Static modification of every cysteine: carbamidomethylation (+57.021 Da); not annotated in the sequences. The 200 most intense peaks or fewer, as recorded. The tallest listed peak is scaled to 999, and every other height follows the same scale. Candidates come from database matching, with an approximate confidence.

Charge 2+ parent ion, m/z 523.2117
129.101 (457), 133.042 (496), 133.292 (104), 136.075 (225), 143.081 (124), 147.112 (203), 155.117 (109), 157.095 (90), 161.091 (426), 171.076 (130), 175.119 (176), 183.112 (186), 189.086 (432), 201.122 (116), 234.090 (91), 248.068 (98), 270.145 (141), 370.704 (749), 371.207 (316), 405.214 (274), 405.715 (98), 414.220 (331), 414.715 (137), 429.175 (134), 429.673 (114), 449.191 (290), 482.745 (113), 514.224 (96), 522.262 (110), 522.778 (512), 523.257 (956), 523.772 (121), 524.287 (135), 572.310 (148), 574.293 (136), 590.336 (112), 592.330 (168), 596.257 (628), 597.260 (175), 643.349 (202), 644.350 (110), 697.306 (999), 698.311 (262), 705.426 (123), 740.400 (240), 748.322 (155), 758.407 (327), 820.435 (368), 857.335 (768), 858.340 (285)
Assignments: Imm-C(cam) (133.042), a2 (161.091), b2-H2O (171.076), y1 (175.119), b2 (189.086), y6 2+ (429.175), y6 2+ M+1 (429.673), y3 (449.191), y4 (596.257), y4 M+1 (597.260), y5 (697.306), y5 M+1 (698.311), y6 (857.335), y6 M+1 (858.340)
Best hit: TSCTFCNR 99%
Mods: only the fixed ones
Formula: C40H64N14O15S2
Precursor mass error: -2.7 ppm
Share of listed intensity explained: 40%
Cleavages seen: 5 of 7
Observed mass: 1044.409 Da
Residues whose order the peaks leave open: T1-S2, C6-N7

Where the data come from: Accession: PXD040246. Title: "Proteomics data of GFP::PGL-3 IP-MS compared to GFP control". The sample derives from Caenorhabditis elegans. Recorded for this sample: material: embryos; treatment: heat stress (26 °C); extract: GFP-Trap immunoprecipitation. Peptides were generated by digestion with trypsin. The instrument was Orbitrap Exploris 480, and the fragmentation method was HCD.